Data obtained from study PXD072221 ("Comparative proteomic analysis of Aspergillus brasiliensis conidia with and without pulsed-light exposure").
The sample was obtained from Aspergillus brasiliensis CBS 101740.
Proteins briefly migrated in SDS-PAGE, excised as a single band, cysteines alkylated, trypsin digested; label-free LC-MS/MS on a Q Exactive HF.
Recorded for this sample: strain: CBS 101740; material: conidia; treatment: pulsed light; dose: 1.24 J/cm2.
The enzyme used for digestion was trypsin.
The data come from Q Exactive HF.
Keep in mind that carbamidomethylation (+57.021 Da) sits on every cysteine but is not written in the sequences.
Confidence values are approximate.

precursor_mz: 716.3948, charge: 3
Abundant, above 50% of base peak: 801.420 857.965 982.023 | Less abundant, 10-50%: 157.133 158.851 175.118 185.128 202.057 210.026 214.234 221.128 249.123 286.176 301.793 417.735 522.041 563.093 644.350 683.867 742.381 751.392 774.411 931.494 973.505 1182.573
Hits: {"ALTFLTNVTEKAEAVPMRR": "high"}
Formula: C94H159N27O28S | Theoretical neutral mass: 2146.1569 Da | Mass error: +2.7 ppm | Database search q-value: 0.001 | Residues the ladder does not order: A1-L2, T6-V8, T9-R18
Ions assigned: y1 at 175.118, y11 2+ at 644.350, y14 2+ at 801.420, y15 2+ at 857.965, y16 2+ at 931.494, y17 2+ at 982.023, b2 at 185.128, b3 at 286.176, y13-NH3 2+ at 742.381, y17-NH3 2+ at 973.505, a2 at 157.133, internal TF-CO at 221.128, internal TF at 249.123